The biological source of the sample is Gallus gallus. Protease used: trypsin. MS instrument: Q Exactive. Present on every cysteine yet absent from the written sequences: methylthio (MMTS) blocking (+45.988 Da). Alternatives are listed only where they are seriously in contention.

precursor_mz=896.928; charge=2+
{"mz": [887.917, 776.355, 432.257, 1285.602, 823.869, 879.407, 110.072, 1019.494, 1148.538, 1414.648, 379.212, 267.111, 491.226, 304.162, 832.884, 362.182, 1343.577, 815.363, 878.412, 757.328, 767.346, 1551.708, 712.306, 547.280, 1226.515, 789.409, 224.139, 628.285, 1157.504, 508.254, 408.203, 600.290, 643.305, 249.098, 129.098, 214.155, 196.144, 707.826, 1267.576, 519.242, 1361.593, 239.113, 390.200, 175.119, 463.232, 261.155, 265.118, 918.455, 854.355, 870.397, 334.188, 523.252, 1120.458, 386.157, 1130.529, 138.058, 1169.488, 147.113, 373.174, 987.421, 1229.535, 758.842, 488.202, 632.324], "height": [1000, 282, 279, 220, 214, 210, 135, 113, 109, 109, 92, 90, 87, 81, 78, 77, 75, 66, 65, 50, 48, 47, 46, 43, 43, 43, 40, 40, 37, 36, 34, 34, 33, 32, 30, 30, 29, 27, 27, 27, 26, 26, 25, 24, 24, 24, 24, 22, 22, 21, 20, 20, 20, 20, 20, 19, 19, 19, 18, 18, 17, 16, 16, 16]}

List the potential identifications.
1. QLHEHETELEDERK (high)

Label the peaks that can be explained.
mz,ion
887.917,precursor-H2O++
776.355,y12++
432.257,y3
1285.602,y10
823.869,b13++
110.072,imm(H)
1019.494,y8
1148.538,y9
1414.648,y11
379.212,b3
267.111,internal HE
491.226,b4-NH3
832.884,y13++
362.182,b3-NH3
1343.577,b11-H2O
815.363,b13-NH3++
757.328,b6-NH3
767.346,y12-H2O++
1551.708,y12
547.280,y4
789.409,y6
224.139,b2-H2O
628.285,b5-NH3
508.254,b4
643.305,y10++
249.098,internal HE-H2O
214.155,a2
707.826,y11++
1267.576,y10-H2O
1361.593,b11
239.113,internal HE-CO
918.455,y7
1130.529,y9-H2O
147.113,y1
987.421,b8-NH3
1229.535,b10-NH3

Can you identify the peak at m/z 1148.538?
m/z 1148.538, ion y9, the last 9 residues (ETELEDERK), charge 1+.

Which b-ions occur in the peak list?
b3, b4, b11 and b13.

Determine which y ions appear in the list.
y1, y3, y4, y6, y7, y8, y9, y10, y11, y12 and y13.